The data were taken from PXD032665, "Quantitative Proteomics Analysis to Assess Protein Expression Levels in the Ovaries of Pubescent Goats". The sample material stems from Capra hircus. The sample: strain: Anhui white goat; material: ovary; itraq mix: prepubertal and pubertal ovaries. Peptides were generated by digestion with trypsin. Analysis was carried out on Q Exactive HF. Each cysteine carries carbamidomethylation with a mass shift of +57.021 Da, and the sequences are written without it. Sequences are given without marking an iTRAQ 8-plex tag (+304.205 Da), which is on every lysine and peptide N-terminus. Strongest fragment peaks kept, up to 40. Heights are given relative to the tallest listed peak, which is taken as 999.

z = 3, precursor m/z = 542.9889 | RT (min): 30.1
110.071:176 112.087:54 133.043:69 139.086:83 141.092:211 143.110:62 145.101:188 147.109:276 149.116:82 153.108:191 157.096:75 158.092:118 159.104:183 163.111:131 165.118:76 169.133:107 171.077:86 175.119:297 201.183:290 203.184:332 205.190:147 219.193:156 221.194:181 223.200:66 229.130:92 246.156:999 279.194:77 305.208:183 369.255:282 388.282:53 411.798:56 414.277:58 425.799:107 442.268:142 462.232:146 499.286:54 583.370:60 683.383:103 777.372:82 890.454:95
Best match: KLSLDTDAR (0.99)
Modifications: only the fixed ones | Calculated monoisotopic mass: 1625.9562 Da | Precursor error: -7.0 ppm | Backbone bonds with an ion: 5 of 8 | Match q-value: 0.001 | Precursor neutral mass: 1625.945 Da
Peak assignments: 246.156: y2+; 175.119: y1+; 369.255: b1++; 462.232: y4+; 158.092: y1-NH3+; 425.799: b2++; 890.454: y8+; 229.130: y2-NH3+; 777.372: y7+; 583.370: b5++; 112.087: imm R-NH3